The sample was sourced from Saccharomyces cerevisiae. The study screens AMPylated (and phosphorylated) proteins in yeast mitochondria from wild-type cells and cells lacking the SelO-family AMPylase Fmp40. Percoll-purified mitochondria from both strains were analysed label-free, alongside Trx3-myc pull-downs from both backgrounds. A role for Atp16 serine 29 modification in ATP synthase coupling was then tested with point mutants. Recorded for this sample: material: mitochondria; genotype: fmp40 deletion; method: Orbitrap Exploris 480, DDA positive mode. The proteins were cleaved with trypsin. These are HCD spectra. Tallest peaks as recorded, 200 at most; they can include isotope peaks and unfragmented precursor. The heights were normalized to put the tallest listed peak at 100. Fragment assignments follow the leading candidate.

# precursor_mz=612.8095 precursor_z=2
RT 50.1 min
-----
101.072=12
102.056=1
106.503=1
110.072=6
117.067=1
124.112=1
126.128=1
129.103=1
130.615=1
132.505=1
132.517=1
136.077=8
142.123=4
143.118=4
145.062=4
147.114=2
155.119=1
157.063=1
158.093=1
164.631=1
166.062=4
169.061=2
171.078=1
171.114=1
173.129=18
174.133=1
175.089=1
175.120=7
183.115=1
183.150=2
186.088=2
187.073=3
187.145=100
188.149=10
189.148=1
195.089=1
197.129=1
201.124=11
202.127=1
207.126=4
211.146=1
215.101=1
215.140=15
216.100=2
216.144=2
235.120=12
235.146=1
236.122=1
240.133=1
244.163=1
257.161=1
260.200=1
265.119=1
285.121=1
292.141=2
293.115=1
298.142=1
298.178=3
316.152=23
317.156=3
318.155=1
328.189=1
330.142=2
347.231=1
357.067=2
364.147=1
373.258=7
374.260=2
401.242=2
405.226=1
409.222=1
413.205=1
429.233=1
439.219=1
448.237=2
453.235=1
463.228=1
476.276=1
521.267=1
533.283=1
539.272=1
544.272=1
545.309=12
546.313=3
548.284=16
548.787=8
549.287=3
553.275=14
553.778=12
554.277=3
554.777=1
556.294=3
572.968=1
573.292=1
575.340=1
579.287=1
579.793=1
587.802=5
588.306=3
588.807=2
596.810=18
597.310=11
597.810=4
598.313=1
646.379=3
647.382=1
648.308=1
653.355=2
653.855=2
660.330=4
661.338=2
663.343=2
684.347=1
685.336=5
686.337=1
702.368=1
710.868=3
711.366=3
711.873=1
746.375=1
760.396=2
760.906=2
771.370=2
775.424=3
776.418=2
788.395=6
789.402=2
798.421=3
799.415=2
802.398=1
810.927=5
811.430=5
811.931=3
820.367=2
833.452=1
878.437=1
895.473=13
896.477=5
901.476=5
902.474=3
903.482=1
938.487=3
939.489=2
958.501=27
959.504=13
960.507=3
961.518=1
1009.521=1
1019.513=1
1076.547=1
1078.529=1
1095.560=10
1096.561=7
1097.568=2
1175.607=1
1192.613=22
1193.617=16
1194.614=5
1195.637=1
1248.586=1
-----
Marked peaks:
mz,ion
102.06,E immonium
117.07,a2+
136.08,Y immonium
145.06,b2+
158.09,y1-NH3+
175.12,y1+
216.10,b3+
330.14,b4+
409.22,y3+
448.24,y7++
556.29,y4+
685.34,y5+
686.34,y5+ isotope
798.42,y6+
878.44,y7-NH3+
895.47,y7+
896.48,y7+ isotope
1009.52,y8+
ID: SGANPLEFYAR
Estimated confidence: 90%
Modifications: none
Elemental formula: C55H81N15O17
Explained intensity: 9%
Bond coverage: 8 of 10
Protein: Small ribosomal subunit protein bS18m (RSM18, P40033)
Position in protein: 85-95
Species: Saccharomyces cerevisiae
Measured neutral mass: 1223.604 Da